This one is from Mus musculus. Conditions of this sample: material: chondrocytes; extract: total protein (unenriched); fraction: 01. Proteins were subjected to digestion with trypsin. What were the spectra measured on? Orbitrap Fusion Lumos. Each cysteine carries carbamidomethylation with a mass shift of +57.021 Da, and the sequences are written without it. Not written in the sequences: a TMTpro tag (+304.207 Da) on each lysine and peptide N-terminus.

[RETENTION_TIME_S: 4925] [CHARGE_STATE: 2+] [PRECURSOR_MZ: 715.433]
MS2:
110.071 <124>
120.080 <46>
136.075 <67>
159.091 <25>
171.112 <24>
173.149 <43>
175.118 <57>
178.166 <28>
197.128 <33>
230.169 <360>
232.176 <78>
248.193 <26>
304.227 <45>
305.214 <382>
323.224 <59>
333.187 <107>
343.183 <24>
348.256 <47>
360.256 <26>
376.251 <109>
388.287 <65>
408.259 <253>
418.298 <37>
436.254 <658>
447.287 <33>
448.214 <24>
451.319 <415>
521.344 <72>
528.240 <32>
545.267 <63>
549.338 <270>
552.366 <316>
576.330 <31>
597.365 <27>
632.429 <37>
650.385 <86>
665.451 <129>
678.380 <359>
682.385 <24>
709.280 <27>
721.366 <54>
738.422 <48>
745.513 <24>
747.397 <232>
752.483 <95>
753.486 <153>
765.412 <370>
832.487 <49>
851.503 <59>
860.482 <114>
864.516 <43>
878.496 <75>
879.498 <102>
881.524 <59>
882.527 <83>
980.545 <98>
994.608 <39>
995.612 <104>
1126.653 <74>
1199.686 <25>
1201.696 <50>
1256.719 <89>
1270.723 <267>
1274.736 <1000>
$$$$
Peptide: MIESLTK, high
Mods: only the fixed ones; Molecular formula: C51[13C]14H114N10[15N]4O18S; Theoretical neutral mass: 1428.8507 Da; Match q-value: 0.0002
Annotated peaks: 305.214: whole tag, 408.259: a1, 436.254: b1, 451.319: y1, 521.344: a2, 549.338: b2, 552.366: y2, 650.385: a3, 665.451: y3, 678.380: b3, 747.397: b4-H2O, 752.483: y4, 765.412: b4, 860.482: b5-H2O, 878.496: b5, 881.524: y5, 994.608: y6